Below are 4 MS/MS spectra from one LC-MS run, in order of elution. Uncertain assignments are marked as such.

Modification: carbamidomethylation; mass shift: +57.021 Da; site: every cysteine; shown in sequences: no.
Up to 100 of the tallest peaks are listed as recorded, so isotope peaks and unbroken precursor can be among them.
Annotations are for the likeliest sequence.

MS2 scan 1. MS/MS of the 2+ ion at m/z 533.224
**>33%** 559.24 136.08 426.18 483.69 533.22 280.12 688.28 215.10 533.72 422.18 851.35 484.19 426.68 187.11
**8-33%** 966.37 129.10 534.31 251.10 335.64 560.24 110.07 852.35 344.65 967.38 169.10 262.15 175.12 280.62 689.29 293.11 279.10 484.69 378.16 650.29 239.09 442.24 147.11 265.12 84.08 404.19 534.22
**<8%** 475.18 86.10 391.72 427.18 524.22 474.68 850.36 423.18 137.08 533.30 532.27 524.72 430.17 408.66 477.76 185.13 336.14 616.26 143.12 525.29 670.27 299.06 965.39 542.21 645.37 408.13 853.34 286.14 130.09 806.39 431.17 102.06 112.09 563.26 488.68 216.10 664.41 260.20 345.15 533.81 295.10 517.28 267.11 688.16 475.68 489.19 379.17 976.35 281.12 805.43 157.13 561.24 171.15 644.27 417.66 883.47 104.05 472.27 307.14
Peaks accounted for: y1 at 175.12; y2 at 262.15; y3 at 422.18; y4 at 559.24; y4++ at 280.12; y5 at 688.28; y5++ at 344.65; y6 at 851.35; y6++ at 426.18; y7 at 966.37; y7++ at 483.69; b2 at 215.10; b3 at 378.16; b5 at 644.27; y4-NH3 at 542.21; y5-H2O at 670.27; y5-H2O++ at 335.64; y6-NH3++ at 417.66; y7-H2O++ at 474.68; y7-NH3++ at 475.18; a2 at 187.11; precursor-H2O++ at 524.22; precursor++ at 533.22; internal DY-CO at 251.10; internal YE-CO at 265.12; internal EH at 267.11; internal DY at 279.10; internal YE at 293.11; internal YEH at 430.17; imm. E at 102.06; imm. H at 110.07; imm. R-NH3 at 112.09; imm. Y at 136.08; imm. Y 13C at 137.08; b2 13C at 216.10; y4++ 13C at 280.62; y5-H2O++ 13C at 336.14; y5++ 13C at 345.15; b3 13C at 379.17; y3 13C at 423.18; y6++ 13C at 426.68; y6++ 13C2 at 427.18; y7-NH3++ 13C at 475.68; y7++ 13C at 484.19; y7++ 13C2 at 484.69; precursor-H2O++ 13C at 524.72; precursor++ 13C at 533.72; y4 13C at 560.24; y4 13C2 at 561.24; y5 13C at 689.29; y6 13C at 852.35; y7 13C at 967.38
Call: VDYEHCSR
Match confidence: 99%
Mods: only the fixed ones | Calculated mass: 1064.4345 Da

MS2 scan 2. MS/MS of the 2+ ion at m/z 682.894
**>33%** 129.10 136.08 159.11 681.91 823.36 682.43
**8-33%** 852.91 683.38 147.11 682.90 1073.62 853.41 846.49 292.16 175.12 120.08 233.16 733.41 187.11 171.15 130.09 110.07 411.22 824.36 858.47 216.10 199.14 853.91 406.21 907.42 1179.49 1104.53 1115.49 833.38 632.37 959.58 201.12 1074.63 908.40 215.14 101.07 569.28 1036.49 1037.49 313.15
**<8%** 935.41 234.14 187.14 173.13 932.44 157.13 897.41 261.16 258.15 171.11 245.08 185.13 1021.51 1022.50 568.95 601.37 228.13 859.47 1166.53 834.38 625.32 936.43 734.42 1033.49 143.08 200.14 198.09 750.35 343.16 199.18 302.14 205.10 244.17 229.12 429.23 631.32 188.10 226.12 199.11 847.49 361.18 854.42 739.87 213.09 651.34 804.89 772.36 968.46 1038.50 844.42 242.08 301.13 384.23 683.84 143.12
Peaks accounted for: no ion series assigned
Call: none found

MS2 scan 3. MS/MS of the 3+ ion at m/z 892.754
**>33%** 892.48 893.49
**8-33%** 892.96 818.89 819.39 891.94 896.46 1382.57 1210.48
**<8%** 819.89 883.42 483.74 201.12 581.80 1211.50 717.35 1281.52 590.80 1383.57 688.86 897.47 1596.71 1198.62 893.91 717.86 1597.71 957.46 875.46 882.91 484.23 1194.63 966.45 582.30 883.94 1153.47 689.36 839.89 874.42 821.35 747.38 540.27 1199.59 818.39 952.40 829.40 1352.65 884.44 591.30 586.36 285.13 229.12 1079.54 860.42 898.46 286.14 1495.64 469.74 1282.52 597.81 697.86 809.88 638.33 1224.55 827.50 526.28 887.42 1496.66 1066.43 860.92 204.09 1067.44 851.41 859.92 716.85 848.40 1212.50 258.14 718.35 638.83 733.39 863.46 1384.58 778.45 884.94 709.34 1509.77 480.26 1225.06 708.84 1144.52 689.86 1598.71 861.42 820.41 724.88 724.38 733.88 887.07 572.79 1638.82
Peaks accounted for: y7 at 821.35; y8 at 952.40; y9 at 1066.43; y10 at 1153.47; y11 at 1210.48; y12 at 1281.52; y13 at 1382.57; y14 at 1495.64; y15 at 1596.71; b2 at 229.12; b8 at 829.40; b9 at 966.45; b9++ at 483.74; b10 at 1079.54; b10++ at 540.27; b11++ at 590.80; b13++ at 697.86; b14++ at 733.39; b11-H2O++ at 581.80; b12-H2O++ at 638.33; b13-H2O++ at 688.86; b14-H2O++ at 724.38; b14-NH3++ at 724.88; a2 at 201.12; a3 at 258.14; internal QHIT at 480.26; b9++ 13C at 484.23; b11-H2O++ 13C at 582.30; b11++ 13C at 591.30; b12-H2O++ 13C at 638.83; b13-H2O++ 13C at 689.36; b13-H2O++ 13C2 at 689.86; b14++ 13C at 733.88; y9 13C at 1067.44; y11 13C at 1211.50; y11 13C2 at 1212.50; y12 13C at 1282.52; y13 13C at 1383.57; y13 13C2 at 1384.58; y14 13C at 1496.66; y15 13C at 1597.71; y15 13C2 at 1598.71
Call: DLGTGKEQHITITAGSNMSDDEIDK picked at isotope +1
Match confidence: 99%
Mods: none | Calculated mass: 2674.2392 Da

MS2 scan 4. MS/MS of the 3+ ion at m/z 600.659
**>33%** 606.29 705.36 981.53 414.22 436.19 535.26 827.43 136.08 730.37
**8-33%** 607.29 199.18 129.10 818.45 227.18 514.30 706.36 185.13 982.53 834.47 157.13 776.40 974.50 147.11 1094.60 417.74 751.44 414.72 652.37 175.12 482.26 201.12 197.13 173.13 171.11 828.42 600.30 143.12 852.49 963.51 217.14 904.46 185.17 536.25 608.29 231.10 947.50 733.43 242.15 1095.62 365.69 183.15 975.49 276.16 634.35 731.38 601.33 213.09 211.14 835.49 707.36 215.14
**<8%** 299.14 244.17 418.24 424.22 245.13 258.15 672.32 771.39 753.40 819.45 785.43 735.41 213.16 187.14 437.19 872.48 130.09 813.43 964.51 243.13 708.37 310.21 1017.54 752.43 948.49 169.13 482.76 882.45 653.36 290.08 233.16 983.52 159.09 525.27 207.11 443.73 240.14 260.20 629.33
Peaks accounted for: y1 at 147.11; y2 at 276.16; y3 at 436.19; y4 at 535.26; y5 at 606.29; y6 at 705.36; y7 at 818.45; y8 at 947.50; b2 at 197.13; b3 at 310.21; b7 at 652.37; b8 at 751.44; b9 at 852.49; b10 at 981.53; b11 at 1094.60; y1-H2O at 129.10; y1-NH3 at 130.09; y2-H2O at 258.15; b7-H2O at 634.35; b9-H2O at 834.47; b10-H2O at 963.51; a2 at 169.13; internal VA-CO at 143.12; internal VA at 171.11; internal VT-CO at 173.13; internal PI-CO at 183.15; internal LV-CO at 185.17; internal VT at 201.12; internal PI at 211.14; internal LV at 213.16; internal EL-CO at 215.14; internal EL at 243.13; internal CE at 290.08; y3 13C at 437.19; y4 13C at 536.25; y5 13C at 607.29; y5 13C2 at 608.29; y6 13C at 706.36; y6 13C2 at 707.36; y7 13C at 819.45; b10 13C at 982.53
Call: VPIPTGSVTELVAVCEK picked at isotope +1
Match confidence: 99%
Mods: only the fixed ones | Calculated mass: 1797.9546 Da

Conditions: The peptides result from digestion with trypsin.